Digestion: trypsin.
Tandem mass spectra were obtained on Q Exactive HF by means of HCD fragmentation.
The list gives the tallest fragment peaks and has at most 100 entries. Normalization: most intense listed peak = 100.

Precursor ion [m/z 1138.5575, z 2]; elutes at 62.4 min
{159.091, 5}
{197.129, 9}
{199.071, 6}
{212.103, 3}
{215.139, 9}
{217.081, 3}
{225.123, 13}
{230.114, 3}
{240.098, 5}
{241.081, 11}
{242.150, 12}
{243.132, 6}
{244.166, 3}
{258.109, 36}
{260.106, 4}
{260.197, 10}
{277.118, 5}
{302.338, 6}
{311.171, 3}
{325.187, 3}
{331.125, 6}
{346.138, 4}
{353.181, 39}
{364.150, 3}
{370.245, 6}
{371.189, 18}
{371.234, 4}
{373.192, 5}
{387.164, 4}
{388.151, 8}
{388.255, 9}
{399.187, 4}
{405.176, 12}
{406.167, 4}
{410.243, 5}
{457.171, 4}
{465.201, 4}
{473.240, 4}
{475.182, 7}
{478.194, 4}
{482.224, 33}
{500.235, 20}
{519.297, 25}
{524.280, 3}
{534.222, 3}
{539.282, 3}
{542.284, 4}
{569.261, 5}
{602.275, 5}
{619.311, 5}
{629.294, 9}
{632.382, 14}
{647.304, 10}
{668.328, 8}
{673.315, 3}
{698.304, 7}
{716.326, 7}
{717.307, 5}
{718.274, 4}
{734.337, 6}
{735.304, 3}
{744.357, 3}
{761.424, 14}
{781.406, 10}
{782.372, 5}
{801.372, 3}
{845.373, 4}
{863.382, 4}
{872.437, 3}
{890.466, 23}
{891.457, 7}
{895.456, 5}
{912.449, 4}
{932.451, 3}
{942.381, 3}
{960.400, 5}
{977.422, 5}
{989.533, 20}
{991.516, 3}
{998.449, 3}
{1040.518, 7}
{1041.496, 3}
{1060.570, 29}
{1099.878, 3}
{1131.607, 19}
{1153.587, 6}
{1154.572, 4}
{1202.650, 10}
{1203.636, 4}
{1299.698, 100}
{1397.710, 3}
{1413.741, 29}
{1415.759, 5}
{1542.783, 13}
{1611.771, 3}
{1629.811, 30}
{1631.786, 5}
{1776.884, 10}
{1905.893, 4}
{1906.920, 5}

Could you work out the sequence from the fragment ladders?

The precursor, m/z 1138.5575 with charge state 2+, has neutral mass 2275.100 Da.

y ladder from the C-terminus, baseline water + proton = 19.018:
y2 260.197: +241.179 = possibly K + L/I
y3 388.255: +128.058 = Q
y4 519.297: +131.042 = M
y5 632.382: +113.085 = L/I
y6 761.424: +129.042 = E
y7 890.466: +129.042 = E
y8 989.533: +99.067 = V
y9 1060.570: +71.037 = A
y10 1131.607: +71.037 = A
y11 1202.650: +71.043 = A
y12 1299.698: +97.048 = P
y13 1413.741: +114.043 = N
y14 1542.783: +129.042 = E
y15 1629.811: +87.028 = S
y16 1776.884: +147.073 = F
From the final y ion to the full peptide (MH+): 499.22 = an unread stretch

In the b series, reading runs from the N-terminus and begins at a proton (1.007):
b2 243.132: +242.125 = possibly E + L/I, or K + N
b3 371.189: +128.057 = Q
b4 500.235: +129.046 = E
b5 647.304: +147.069 = F
b6 734.337: +87.033 = S
b7 863.382: +129.045 = E
b8 977.422: +114.040 = N

These steps get as far as <242.125>QEFSENPAAAVEELMQ<241.179>, leaving the gaps open. L stands for leucine or isoleucine, which have the same mass.

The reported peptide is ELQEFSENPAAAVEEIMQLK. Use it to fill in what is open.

242.125: EL, 242.127 by calculation
241.179: LK, 241.179 by calculation
Peptide mass: 2275.104 Da (calculated).

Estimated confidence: 99%
Peak annotations: y2 = 260.20; y3 = 388.26; y4 = 519.30; y5 = 632.38; y6 = 761.42; y7 = 890.47; y8 = 989.53; y9 = 1060.57; y10 = 1131.61; y11 = 1202.65; y12 = 1299.70; y13 = 1413.74; y14 = 1542.78; y15 = 1629.81; y16 = 1776.88; b2 = 243.13; b3 = 371.19; b4 = 500.24; b5 = 647.30; b6 = 734.34; b7 = 863.38; b8 = 977.42; y3-H2O = 370.25; b2-H2O = 225.12; b3-H2O = 353.18; b4-H2O = 482.22; b5-H2O = 629.29; b6-H2O = 716.33; b6-NH3 = 717.31; b7-H2O = 845.37; b8-NH3 = 960.40; a2 = 215.14; a5 = 619.31; int. SE-H2O = 199.07; int. NP = 212.10; int. SE = 217.08; int. QE-CO = 230.11; int. QE-H2O = 240.10; int. LQ = 242.15; int. QE = 258.11; int. MQ = 260.11; int. EF = 277.12; int. PAAA = 311.17; int. SEN = 331.13; int. EFS-H2O = 346.14; int. EFS = 364.15; int. IMQ = 373.19; int. QEF-H2O = 387.16; int. QEF = 405.18; int. PAAAV = 410.24; int. FSEN = 478.19; int. PAAAVE = 539.28